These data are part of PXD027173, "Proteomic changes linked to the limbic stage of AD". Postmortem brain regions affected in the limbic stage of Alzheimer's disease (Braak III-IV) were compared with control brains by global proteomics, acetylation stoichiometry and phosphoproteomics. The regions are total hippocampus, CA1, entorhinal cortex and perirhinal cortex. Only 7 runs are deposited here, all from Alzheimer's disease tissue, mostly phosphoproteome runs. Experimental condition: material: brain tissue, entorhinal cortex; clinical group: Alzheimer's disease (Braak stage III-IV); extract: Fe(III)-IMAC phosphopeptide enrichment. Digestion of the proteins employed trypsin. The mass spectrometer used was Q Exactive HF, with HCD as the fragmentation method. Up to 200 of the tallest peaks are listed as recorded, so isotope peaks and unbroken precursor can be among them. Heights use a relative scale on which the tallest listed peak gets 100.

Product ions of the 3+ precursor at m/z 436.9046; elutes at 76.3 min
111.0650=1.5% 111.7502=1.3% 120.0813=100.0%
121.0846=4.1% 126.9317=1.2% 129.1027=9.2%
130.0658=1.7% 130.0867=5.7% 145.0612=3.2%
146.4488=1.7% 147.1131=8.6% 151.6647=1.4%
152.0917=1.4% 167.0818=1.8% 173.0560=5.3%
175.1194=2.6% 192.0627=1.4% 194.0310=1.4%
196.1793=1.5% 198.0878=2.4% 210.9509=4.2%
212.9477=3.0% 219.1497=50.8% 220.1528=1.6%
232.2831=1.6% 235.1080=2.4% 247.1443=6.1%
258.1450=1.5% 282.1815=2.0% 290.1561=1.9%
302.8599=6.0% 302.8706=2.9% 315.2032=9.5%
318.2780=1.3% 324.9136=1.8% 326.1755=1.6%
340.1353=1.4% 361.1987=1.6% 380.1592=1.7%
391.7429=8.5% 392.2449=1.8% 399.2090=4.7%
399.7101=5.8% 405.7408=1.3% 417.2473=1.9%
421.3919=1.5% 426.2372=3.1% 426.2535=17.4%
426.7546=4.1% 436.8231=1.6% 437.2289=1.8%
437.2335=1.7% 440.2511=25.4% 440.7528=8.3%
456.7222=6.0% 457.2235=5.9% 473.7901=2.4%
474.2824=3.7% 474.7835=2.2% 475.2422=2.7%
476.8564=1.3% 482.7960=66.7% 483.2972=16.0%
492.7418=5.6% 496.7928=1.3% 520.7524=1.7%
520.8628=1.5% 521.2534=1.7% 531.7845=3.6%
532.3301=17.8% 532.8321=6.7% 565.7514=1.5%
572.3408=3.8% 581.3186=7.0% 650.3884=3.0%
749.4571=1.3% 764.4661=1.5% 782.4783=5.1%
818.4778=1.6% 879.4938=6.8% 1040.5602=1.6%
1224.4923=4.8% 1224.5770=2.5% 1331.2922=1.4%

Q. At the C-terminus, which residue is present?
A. K, lysine.

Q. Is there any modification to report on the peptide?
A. Yes, list phosphorylation on S4.

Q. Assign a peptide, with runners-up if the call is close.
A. FVLS[+79.9663]PIKEPAK [0.99]

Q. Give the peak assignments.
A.
- 120.0813: imm(F)
- 121.0846: imm(F) 13C
- 129.1027: y1-H2O
- 130.0867: y1-NH3
- 147.1131: y1
- 219.1497: a2
- 220.1528: a2 13C
- 247.1443: b2
- 258.1450: int. KE
- 315.2032: y3
- 380.1592: int. VLS[+79.9663]
- 391.7429: y7(2+)
- 392.2449: y7(2+) 13C
- 426.2372: y4-H2O
- 426.2535: y8-H3PO4(2+)
- 426.7546: y8-H3PO4(2+) 13C
- 475.2422: y8(2+)
- 482.7960: y9-H3PO4(2+)
- 483.2972: y9-H3PO4(2+) 13C
- 531.7845: y9(2+)
- 532.3301: y10-H3PO4(2+)
- 532.8321: y10-H3PO4(2+) 13C
- 572.3408: y5
- 581.3186: y10(2+)
- 764.4661: y7-H2O
- 782.4783: y7